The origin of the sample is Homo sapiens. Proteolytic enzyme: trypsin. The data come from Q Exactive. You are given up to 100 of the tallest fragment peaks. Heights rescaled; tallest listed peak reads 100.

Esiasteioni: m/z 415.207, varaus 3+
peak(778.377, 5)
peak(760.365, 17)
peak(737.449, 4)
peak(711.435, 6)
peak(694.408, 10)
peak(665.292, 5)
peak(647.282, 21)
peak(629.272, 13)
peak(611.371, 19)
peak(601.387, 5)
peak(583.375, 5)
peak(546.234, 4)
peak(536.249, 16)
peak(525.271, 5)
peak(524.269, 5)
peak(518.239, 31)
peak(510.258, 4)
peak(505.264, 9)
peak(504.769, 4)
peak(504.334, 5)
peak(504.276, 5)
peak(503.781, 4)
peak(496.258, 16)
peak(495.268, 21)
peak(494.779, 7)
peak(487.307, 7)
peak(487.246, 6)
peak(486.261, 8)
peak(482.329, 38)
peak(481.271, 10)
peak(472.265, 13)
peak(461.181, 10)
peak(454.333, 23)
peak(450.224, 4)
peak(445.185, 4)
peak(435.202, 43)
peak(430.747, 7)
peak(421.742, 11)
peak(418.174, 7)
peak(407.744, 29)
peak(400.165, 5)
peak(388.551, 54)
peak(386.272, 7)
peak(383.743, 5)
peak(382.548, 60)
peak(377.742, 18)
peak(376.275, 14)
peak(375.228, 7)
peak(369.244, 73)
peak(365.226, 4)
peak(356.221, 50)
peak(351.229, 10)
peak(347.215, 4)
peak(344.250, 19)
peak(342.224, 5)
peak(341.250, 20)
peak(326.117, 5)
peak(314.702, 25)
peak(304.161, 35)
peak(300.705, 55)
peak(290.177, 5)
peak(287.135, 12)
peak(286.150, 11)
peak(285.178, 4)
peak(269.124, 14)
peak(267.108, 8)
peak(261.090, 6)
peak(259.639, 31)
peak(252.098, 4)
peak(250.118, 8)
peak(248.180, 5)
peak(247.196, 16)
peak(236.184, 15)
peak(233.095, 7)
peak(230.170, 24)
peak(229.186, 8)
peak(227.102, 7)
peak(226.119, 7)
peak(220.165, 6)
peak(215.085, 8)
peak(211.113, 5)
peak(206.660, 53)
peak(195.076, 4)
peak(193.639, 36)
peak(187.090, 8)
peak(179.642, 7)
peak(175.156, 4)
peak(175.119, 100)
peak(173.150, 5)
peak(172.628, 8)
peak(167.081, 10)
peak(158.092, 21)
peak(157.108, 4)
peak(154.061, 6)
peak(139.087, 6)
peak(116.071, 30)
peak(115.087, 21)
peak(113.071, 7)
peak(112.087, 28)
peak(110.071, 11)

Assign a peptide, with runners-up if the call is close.
1) (tmt)-RLET(ph)MER - near certain, 99%

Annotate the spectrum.
112.087 (immonium R-NH3) | 157.108 (y1-H2O) | 158.092 (y1-NH3) | 175.119 (y1) | 193.639 (b1^2) | 230.170 (whole tag) | 286.150 (y2-H2O) | 287.135 (y2-NH3) | 304.161 (y2) | 314.702 (b3^2) | 356.221 (b4-H3PO4^2) | 382.548 (precursor-H3PO4^3) | 386.272 (b1) | 418.174 (y3-NH3) | 421.742 (b5-H3PO4^2) | 435.202 (y3) | 482.329 (b2-NH3) | 486.261 (b6-H3PO4^2) | 518.239 (y4-H3PO4) | 611.371 (b3-NH3) | 647.282 (y5-H3PO4) | 711.435 (b4-H3PO4) | 760.365 (y6-H3PO4)